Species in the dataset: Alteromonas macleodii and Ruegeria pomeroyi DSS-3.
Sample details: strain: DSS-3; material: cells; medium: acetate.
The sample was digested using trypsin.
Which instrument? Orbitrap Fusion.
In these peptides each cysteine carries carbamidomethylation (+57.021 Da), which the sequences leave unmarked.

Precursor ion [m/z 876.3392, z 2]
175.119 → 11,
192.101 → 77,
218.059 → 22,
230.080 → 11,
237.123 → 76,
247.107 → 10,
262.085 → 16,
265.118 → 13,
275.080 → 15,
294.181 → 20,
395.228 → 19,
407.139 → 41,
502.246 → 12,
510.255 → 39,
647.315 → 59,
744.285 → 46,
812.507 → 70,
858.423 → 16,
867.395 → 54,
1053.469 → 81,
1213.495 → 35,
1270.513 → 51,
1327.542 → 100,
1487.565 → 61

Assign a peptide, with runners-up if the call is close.
YTCGGCGEGYHDTFK, probability 0.99

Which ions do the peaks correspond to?
y2 (294.181) | y3 (395.228) | y4 (510.255) | y5 (647.315) | y7 (867.395) | y9 (1053.469) | y10 (1213.495) | y11 (1270.513) | y12 (1327.542) | y13 (1487.565) | y13++ (744.285) | b2 (265.118) | b2-H2O (247.107) | b3-H2O (407.139) | a2 (237.123) | int CG (218.059) | int TC (262.085) | int CGG (275.080)